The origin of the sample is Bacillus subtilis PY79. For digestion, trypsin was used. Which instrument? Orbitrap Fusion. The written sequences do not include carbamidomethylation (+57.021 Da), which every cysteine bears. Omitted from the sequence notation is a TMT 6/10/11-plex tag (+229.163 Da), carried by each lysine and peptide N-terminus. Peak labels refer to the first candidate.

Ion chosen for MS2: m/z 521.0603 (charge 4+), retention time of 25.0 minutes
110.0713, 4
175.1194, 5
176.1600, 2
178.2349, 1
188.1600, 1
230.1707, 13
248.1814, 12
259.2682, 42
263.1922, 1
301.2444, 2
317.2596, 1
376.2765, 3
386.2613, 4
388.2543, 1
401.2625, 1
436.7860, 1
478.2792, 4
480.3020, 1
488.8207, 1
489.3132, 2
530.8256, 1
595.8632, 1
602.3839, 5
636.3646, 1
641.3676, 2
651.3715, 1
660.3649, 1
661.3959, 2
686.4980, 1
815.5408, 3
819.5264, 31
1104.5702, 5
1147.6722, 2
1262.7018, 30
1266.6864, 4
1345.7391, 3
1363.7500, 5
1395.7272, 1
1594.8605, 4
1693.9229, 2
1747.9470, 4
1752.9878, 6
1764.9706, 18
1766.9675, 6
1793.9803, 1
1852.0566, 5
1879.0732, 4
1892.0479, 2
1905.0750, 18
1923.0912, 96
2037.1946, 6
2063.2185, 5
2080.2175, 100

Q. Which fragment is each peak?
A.
m/z 819.5264: y5
m/z 1262.7018: b8
m/z 230.1707: cleaved tag
m/z 1752.9878: y12
m/z 602.3839: y3-NH3
m/z 1363.7500: b9
m/z 175.1194: y1
m/z 1266.6864: y10
m/z 1345.7391: b9-H2O
m/z 815.5408: b3
m/z 1147.6722: b7
m/z 301.2444: a1
m/z 686.4980: b2
m/z 1395.7272: y11
m/z 530.8256: b6++
m/z 401.2625: y5-H2O++
m/z 436.7860: b4++
m/z 480.3020: b5++

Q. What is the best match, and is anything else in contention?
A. VKEGSTSDTVSKR
How sure: 99%

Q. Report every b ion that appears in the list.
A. b2, b3, b4, b5, b6, b7, b8 and b9.